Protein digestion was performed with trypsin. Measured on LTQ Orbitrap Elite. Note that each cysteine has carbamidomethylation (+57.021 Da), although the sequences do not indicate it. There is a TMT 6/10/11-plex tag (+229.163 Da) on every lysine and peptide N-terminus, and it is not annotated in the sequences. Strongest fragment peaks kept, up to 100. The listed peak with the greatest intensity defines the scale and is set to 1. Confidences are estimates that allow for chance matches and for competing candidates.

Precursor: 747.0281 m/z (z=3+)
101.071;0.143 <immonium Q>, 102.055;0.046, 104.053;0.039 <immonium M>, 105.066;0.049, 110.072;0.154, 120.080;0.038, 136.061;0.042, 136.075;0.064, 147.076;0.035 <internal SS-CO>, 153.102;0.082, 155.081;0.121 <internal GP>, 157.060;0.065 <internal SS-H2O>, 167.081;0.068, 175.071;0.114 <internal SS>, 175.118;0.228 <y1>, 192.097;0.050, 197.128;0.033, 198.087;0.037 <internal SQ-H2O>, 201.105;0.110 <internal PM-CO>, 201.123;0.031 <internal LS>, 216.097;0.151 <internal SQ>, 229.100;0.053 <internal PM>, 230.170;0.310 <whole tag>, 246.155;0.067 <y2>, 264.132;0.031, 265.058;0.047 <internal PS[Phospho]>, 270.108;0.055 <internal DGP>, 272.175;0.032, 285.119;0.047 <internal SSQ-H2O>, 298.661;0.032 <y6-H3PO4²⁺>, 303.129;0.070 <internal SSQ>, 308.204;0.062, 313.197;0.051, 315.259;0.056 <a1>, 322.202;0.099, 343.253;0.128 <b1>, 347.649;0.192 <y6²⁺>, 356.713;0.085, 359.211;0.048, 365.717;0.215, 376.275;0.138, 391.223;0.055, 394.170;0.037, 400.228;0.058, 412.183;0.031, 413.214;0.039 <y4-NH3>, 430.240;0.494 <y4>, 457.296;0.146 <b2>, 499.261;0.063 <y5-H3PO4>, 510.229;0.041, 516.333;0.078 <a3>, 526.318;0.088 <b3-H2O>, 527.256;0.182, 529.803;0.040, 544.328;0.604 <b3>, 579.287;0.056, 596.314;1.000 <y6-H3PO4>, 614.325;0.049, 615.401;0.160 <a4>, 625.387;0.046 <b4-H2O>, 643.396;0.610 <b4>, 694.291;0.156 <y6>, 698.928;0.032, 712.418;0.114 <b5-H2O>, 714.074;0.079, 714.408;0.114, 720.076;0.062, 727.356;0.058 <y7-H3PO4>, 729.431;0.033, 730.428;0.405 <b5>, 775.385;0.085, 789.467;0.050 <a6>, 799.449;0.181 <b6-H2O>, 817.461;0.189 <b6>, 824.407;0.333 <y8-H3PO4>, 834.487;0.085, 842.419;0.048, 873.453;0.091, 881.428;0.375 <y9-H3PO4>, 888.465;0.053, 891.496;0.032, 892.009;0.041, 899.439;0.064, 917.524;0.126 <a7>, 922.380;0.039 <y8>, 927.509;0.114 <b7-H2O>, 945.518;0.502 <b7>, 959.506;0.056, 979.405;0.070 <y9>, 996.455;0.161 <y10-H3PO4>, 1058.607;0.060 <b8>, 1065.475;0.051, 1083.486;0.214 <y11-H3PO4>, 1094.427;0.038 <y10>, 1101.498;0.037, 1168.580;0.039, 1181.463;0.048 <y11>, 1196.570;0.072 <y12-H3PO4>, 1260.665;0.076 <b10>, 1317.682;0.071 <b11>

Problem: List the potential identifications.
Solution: INSVSSQLSDGPMPS[Phospho]PSAR
Conf.: 99%